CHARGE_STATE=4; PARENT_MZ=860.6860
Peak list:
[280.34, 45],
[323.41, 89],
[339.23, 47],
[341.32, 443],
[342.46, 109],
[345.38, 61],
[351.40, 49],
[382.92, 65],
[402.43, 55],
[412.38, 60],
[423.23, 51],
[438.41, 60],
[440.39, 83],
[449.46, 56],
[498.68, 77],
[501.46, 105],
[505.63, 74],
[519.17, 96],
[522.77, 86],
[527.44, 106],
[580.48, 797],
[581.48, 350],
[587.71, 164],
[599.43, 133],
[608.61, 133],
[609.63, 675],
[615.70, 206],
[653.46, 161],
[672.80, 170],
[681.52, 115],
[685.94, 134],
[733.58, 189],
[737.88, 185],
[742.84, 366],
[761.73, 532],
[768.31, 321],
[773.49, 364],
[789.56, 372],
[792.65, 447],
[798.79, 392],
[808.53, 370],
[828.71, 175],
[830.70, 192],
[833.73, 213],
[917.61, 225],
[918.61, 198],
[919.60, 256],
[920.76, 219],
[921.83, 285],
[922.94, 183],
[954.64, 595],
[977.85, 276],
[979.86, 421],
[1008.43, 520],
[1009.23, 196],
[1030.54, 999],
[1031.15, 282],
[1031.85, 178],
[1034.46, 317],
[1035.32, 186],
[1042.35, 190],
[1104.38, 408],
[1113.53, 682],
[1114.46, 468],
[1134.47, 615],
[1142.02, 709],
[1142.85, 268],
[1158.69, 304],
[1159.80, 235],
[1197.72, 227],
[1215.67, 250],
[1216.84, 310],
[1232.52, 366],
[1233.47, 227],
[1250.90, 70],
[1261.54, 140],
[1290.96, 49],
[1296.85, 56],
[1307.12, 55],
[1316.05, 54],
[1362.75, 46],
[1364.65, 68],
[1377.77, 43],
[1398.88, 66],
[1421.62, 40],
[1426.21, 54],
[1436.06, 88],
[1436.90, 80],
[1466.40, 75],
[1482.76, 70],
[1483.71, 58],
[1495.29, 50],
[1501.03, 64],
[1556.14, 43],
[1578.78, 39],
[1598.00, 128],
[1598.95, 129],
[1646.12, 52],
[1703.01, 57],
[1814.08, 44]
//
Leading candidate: GSIDREDGSLQGPIGNQHIYQ[Deamidated]PVGKPDPAAPPK
ID confidence: 0.45
Alternative assignments: GSIDREDGSLQGPIGNQ[Deamidated]HIYQPVGKPDPAAPPK (0.25); GSIDREDGSLQGPIGN[Deamidated]QHIYQPVGKPDPAAPPK (0.20)
The doubt is over which residue is modified.
Peak assignments for the leading candidate: 323.41 = y3-H2O, 341.32 = y3, 345.38 = a4, 412.38 = y4, 580.48 = y6, 581.48 = y6 M+1, 587.71 = y12 2+, 608.61 = b12 2+, 672.80 = y19 3+, 733.58 = y14 2+, 742.84 = y21 3+, 761.73 = y22 3+, 773.49 = b7, 792.65 = y8, 917.61 = b9, 977.85 = y10, 979.86 = y18 2+, 1008.43 = y19 2+, 1030.54 = b10, 1113.53 = y21 2+, 1134.47 = b21 2+, 1142.02 = y22 2+, 1158.69 = b11, 1159.80 = b11 M+1, 1215.67 = b12, 1232.52 = b23 2+, 1296.85 = y25-H2O 2+, 1482.76 = b15, 1483.71 = b15 M+1

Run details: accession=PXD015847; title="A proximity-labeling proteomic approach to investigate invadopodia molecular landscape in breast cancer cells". Sample organism: Homo sapiens. Sample details: strain: MDA-MB-231; material: cells; extract: avidin pulldown of biotinylated proteins. Digestion protease: trypsin. Instrument for these spectra: LTQ Orbitrap Velos. Fragment masses are of low resolution, good to about 0.5 m/z.